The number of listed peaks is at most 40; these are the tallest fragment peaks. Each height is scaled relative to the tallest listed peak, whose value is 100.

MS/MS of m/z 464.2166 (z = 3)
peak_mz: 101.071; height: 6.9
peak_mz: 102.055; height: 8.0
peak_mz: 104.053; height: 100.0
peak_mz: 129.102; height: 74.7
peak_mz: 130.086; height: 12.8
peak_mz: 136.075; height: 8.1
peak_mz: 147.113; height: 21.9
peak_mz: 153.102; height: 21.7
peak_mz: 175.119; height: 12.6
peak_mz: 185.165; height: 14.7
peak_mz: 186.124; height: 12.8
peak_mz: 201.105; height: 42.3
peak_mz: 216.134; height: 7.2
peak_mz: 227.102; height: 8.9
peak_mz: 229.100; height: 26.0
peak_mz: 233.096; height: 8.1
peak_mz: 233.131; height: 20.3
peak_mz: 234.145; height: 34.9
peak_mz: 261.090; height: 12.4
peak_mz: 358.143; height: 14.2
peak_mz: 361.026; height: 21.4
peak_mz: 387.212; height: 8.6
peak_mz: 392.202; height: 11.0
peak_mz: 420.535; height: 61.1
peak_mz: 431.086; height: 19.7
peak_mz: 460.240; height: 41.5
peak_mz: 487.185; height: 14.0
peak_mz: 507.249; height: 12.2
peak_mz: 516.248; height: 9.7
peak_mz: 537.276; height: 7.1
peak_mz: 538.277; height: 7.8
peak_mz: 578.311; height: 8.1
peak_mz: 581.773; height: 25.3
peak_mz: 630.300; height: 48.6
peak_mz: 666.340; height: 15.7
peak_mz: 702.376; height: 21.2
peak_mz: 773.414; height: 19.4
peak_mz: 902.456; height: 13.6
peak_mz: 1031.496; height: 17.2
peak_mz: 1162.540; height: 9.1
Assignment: MPMEEAGGKPESK (almost certain, 99%)
Modified residues: none | Molecular formula: C57H95N15O21S2 | Calculated mass: 1389.6268 Da | Precursor mass error: +0.8 ppm | Intensity explained: 80% | Bonds covered: 9 of 12
Peak labels: y1 +K = 147.11; y2 +S = 234.15; y4 +PE = 460.24; y7 +GGK = 702.38; y8 +A = 773.41; y8++ = 387.21; y9 +E = 902.46; y10 +E = 1031.50; y10++ = 516.25; y11 +M = 1162.54; y11++ = 581.77; y12++ +P = 630.30; y12+++ = 420.54; b2 +MP = 229.10; y1-H2O = 129.10; y1-NH3 = 130.09; y2-H2O = 216.13; y10-H2O++ = 507.25; a2 = 201.11; int GK = 186.12; int PE = 227.10; int ME-CO = 233.10; int ME = 261.09; int PME = 358.14; int PMEE = 487.19; immonium E = 102.06; immonium M = 104.05

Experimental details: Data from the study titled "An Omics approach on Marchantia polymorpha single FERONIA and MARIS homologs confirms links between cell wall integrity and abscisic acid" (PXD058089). The sample comes from Marchantia polymorpha. Sample details: run type: fraction series; material: thallus with rhizoids; pooled conditions: Tak-1, Tak-2, Mpfer-1, Mpmri-1; extract: strong cation exchange fractionation; fraction: SCX fraction 7. Peptides were generated by digestion with trypsin. Spectra were recorded on Q Exactive Plus using HCD fragmentation.